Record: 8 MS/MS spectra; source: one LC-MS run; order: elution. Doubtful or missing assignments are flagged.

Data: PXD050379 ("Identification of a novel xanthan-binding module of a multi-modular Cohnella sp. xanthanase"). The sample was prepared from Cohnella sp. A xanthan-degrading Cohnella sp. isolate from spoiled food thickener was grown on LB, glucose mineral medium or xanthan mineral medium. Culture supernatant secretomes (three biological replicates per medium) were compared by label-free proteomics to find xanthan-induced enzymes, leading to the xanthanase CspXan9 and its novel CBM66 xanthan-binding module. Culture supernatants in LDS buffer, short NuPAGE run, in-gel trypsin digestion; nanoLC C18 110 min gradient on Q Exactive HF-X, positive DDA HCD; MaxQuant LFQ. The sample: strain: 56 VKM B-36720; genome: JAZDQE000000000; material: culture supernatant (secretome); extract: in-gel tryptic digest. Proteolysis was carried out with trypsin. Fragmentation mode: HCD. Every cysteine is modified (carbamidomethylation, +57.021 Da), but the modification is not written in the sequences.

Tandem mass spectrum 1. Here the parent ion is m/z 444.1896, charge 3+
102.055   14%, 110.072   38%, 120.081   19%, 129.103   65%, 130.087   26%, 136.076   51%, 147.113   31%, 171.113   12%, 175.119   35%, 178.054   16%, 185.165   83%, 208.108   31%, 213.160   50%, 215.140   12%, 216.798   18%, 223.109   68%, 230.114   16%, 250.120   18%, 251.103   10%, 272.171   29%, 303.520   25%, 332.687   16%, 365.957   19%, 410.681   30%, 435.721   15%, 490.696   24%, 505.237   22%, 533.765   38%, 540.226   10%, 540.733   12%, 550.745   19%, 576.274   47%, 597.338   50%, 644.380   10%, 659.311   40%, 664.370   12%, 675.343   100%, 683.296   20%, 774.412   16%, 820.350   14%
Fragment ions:
- 175.119: y1
- 683.296: y5
- 820.350: y6
- 410.681: y6++
- 490.696: y7++
- 540.226: y8++
- 251.103: b2
- 223.109: a2
- 110.072: imm. H
- 136.076: imm. Y
Peptide call: SYVCHYCNAR via the M+1 peak [0.99]
Matched intensity: 25% | Backbone bonds with an ion: 5 of 9 | Observed mass: 1329.547 Da (M+1 peak) | Order taken from the database: S1-Y2, Y6-A9

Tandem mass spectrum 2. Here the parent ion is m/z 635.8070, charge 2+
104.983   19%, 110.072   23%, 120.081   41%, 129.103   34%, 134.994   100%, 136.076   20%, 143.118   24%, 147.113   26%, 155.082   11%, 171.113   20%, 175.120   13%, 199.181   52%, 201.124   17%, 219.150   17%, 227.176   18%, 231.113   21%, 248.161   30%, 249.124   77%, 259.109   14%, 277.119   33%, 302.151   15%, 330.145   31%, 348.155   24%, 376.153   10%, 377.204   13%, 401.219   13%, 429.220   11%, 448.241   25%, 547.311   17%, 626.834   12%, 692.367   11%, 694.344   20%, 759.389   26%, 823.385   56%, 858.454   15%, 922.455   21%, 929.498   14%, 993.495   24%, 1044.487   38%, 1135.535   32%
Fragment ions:
- 147.113: y1
- 248.161: y2
- 377.204: y3
- 448.241: y4
- 547.311: y5
- 694.344: y6
- 823.385: y7
- 922.455: y8
- 993.495: y9
- 277.119: b2
- 348.155: b3
- 129.103: y1-H2O
- 759.389: y7-CH4SO
- 858.454: y8-CH4SO
- 929.498: y9-CH4SO
- 259.109: b2-H2O
- 330.145: b3-H2O
- 249.124: a2
- 143.118: internal-AV-CO
- 171.113: internal-AV
- 376.153: internal-VEM[Oxidation]
- 120.081: imm. F
Peptide call: EFAVEM[Oxidation]VAETK via the M+1 peak [0.99]
Matched intensity: 57% | Backbone bonds with an ion: 9 of 10 | Observed mass: 1269.599 Da (M+1 peak) | Order taken from the database: E1-F2

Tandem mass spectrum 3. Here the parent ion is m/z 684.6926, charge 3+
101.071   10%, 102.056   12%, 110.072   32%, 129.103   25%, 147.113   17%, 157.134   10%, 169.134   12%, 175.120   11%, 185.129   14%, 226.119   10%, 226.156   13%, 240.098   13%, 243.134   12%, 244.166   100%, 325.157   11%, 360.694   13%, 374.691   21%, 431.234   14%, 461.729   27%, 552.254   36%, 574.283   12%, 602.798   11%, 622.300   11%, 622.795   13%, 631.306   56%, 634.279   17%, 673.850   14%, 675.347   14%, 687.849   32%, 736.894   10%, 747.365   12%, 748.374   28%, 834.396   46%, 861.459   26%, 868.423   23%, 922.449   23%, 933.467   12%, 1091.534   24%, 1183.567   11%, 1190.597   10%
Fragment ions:
- 175.120: y1
- 634.279: y5
- 747.365: y6
- 834.396: y7
- 933.467: y8
- 1091.534: y10
- 1190.597: y11
- 552.254: b5
- 325.157: b6++
- 748.374: b7
- 374.691: b7++
- 861.459: b8
- 431.234: b8++
- 226.119: internal-QP
- 243.134: internal-IE
- 101.071: imm. Q
- 102.056: imm. E
- 110.072: imm. H
Peptide call: HQTGQPVLVGTVSIENSER via the M+1 peak [0.99]
Matched intensity: 42% | Backbone bonds with an ion: 10 of 18 | Observed mass: 2051.056 Da (M+1 peak) | Order taken from the database: H1-Q5, G10-T11, E15-E18

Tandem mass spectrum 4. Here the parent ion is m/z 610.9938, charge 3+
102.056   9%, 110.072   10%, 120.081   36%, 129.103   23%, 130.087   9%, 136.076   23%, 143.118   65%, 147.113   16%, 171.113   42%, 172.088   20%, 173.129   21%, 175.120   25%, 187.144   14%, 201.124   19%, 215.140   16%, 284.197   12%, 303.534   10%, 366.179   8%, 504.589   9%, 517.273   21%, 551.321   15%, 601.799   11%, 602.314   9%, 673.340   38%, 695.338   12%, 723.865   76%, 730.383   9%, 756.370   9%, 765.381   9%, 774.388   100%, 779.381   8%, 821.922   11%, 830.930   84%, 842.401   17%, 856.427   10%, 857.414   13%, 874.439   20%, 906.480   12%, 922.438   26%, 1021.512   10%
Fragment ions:
- 175.120: y1
- 673.340: y11++
- 723.865: y12++
- 774.388: y13++
- 830.930: y14++
- 171.113: b2
- 284.197: b3
- 765.381: y13-H2O++
- 821.922: y14-H2O++
- 143.118: a2
- 187.144: internal-LT-CO
- 215.140: internal-LT
- 102.056: imm. E
Peptide call: GILTTGSE[Methyl]RVEELQER [0.10]; alternatively GILTTGSERVE[Methyl]ELQER [0.10]; alternatively GILTTGSERVEE[Methyl]LQER [0.10]; alternatively GILTTGSERVEELQE[Methyl]R [0.10]
Same sequence; the site is what is uncertain.
Observed mass: 1829.960 Da

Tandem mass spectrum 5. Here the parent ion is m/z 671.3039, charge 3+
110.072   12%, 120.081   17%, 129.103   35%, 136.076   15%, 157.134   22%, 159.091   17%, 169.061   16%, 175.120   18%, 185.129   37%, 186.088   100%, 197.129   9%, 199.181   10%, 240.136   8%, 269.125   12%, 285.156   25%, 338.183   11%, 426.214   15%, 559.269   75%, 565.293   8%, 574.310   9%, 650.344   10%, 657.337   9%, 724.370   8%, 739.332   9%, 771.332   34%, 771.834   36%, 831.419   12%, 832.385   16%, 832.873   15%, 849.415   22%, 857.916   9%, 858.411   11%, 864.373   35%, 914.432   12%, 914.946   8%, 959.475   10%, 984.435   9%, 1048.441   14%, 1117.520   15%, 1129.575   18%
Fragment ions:
- 175.120: y1
- 338.183: y2
- 657.337: y5
- 186.088: b2
- 285.156: b3
- 169.061: b2-NH3
- 120.081: imm. F
- 136.076: imm. Y
- 159.091: imm. W
Peptide call: ANVWTDYKDEMTAFYR via the M+2 peak [0.60]
Observed mass: 2010.890 Da (M+2 peak)

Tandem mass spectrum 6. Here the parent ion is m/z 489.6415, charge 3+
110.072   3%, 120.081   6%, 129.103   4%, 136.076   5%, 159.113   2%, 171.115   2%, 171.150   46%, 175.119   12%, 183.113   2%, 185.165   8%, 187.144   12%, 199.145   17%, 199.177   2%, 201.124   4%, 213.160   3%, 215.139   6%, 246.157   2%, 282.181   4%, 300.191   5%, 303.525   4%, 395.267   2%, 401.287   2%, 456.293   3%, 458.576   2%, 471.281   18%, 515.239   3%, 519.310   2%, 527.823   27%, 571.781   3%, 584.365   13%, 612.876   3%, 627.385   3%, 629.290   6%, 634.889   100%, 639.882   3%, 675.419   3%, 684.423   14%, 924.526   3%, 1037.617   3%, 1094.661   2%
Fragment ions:
- 175.119: y1
- 627.385: y5
- 471.281: y8++
- 527.823: y9++
- 584.365: y10++
- 634.889: y11++
- 199.145: b2
- 300.191: b3
- 924.526: y8-NH3
- 1037.617: y9-NH3
- 519.310: y9-NH3++
- 675.419: y12-H2O++
- 282.181: b3-H2O
- 395.267: b4-H2O
- 171.150: a2
- 171.115: internal-LG
- 183.113: internal-VT-H2O
- 185.165: internal-VI-CO
- 187.144: internal-TI-CO
- 201.124: internal-VT
- 213.160: internal-VI
- 215.139: internal-TI
Peptide call: VVTILGTRPE[Methyl]VIR [0.50]
Observed mass: 1465.903 Da

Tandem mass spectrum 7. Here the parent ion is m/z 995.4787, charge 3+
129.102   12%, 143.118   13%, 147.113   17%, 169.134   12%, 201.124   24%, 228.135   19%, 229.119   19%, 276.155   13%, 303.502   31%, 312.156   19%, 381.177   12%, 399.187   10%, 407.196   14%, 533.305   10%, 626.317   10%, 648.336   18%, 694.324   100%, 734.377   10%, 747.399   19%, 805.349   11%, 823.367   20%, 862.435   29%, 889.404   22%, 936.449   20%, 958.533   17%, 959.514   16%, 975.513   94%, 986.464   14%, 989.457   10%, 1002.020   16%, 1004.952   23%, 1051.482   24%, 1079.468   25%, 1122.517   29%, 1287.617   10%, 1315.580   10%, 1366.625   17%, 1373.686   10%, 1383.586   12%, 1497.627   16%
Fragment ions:
- 147.113: y1
- 276.155: y2
- 407.196: y3
- 694.324: y5
- 823.367: y6
- 936.449: y7
- 1051.482: y8
- 1122.517: y9
- 229.119: b2
- 734.377: b6
- 862.435: b7
- 975.513: b8
- 129.102: y1-H2O
- 805.349: y6-H2O
- 201.124: a2
- 228.135: internal-IN
Peptide call: DIVDKYQIPIDSINTM[Oxidation]ADLEPW[Trp->Kynurenin]MEK [0.85]
Matched intensity: 55% | Backbone bonds with an ion: 12 of 24 | Observed mass: 2983.414 Da | Order taken from the database: D1-I2, V3-Y6, P9-M16, P21-W22

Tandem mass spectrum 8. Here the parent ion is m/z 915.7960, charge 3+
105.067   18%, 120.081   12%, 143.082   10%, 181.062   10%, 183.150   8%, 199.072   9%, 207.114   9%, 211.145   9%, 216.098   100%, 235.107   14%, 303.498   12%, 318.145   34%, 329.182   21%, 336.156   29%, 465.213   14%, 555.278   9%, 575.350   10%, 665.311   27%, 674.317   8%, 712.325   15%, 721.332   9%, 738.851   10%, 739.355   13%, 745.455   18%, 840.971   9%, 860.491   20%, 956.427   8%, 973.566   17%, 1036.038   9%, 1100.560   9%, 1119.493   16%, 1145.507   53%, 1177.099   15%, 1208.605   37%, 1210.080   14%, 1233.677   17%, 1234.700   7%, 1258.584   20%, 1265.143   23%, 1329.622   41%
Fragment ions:
- 575.350: y5
- 745.455: y7
- 860.491: y8
- 973.566: y9
- 840.971: y15++
- 1036.038: y18++
- 1100.560: y19++
- 1208.605: y21++
- 1265.143: y22++
- 216.098: b2
- 329.182: b3
- 199.072: b2-NH3
- 120.081: imm. F
Peptide call: SQLSEEEM[Oxidation]NPHNVFIIDGIVSTIR via the M+1 peak [0.90]
Matched intensity: 39% | Backbone bonds with an ion: 9 of 23 | Observed mass: 2744.366 Da (M+1 peak) | Order taken from the database: S1-Q2, S4-E5, E7-N9, P10-I15, G18-I19, V20-R24